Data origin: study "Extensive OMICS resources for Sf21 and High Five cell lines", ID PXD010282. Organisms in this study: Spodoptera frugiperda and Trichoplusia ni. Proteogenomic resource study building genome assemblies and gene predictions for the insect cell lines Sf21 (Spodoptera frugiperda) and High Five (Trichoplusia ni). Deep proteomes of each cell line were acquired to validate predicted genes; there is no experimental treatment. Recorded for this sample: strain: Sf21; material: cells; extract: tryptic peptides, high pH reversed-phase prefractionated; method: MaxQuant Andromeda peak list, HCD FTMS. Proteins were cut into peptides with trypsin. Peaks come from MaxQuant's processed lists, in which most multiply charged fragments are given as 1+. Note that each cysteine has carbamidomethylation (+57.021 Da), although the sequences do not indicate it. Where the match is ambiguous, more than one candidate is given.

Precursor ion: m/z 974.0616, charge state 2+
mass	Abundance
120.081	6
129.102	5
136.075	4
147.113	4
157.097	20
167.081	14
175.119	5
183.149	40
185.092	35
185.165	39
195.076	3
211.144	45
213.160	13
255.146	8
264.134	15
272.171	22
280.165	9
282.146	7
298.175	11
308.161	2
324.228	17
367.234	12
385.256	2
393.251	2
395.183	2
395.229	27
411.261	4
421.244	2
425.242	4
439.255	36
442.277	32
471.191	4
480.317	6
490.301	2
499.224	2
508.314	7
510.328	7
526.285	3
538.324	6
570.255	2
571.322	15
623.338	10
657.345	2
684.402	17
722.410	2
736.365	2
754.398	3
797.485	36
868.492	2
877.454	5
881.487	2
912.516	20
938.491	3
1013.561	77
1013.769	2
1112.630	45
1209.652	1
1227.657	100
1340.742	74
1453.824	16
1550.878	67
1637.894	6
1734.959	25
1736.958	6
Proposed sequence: VIPSPLLDVTDLIEGLPR
Confidence in the match: 0.50
Other contenders: VLPSPLLDVTDLIEGLPR - 0.50
These differ only by I and L, which have the same mass.
Ions assigned for the leading candidate: 1227.657 = y11, 1013.561 = y9, 1340.742 = y12, 1550.878 = y14, 211.144 = IP internal, 1112.630 = y10, 183.149 = IP-CO internal, 185.165 = a2, 439.255 = PLLD internal, 797.485 = y7, 185.092 = PS internal, 442.277 = y4, 395.229 = IPSP internal, 1734.959 = y16, 272.171 = y2, 912.516 = y8, 157.097 = PS-CO internal, 684.402 = y6, 324.228 = PLL internal, 1453.824 = y13, 571.322 = y5, 264.134 = PSP-H2O internal, 167.081 = PS-H2O internal, 213.160 = b2, 298.175 = IPS internal, 623.338 = PSPLLD internal, 280.165 = IPS-H2O internal, 255.146 = y2-NH3, 508.314 = PSPLL internal, 282.146 = PSP internal, 538.324 = PLLDV internal, 175.119 = y1, 411.261 = SPLL internal, 385.256 = y3, 1209.652 = y11-H2O